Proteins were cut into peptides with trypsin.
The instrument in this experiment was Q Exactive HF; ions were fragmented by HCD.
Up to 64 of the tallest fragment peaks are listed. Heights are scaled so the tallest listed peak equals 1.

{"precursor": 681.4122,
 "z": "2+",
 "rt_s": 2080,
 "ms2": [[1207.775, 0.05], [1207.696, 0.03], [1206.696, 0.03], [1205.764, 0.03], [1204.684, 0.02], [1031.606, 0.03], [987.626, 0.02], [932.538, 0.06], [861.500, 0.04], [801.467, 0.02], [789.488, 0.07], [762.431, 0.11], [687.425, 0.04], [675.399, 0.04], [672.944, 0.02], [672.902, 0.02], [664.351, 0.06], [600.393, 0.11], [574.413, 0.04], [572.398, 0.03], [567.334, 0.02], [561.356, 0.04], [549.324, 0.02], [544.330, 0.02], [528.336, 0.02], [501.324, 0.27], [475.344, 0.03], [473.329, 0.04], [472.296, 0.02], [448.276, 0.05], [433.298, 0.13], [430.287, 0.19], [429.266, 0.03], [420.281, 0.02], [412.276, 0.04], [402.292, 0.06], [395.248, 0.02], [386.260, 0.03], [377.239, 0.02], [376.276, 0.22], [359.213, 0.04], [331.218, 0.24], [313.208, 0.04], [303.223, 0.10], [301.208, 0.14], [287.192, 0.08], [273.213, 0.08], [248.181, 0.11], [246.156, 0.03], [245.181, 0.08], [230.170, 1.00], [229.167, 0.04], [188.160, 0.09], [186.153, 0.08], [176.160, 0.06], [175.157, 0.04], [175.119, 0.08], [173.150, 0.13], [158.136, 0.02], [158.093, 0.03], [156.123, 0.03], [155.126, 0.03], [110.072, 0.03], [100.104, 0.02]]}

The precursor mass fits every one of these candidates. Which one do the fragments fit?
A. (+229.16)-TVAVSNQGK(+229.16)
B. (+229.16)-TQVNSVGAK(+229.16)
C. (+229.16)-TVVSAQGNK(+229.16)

Result: A, (+229.16)-TVAVSNQGK(+229.16). The number of matched b and y ions is 14 for A, 3 for B and 7 for C.

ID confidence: firm, 99%
Labelled peaks:
230.17 → cleaved tag
501.32 → b3
331.22 → b1
376.28 → y1
430.29 → b2
433.30 → y2
600.39 → b4
762.43 → y5
303.22 → a1
932.54 → y7
402.29 → a2
412.28 → b2-H2O
861.50 → y6
561.36 → y3
675.40 → y4
687.43 → b5
473.33 → a3
1031.61 → y8
572.40 → a4
672.90 → precursor-NH3²⁺
801.47 → b6
544.33 → y3-NH3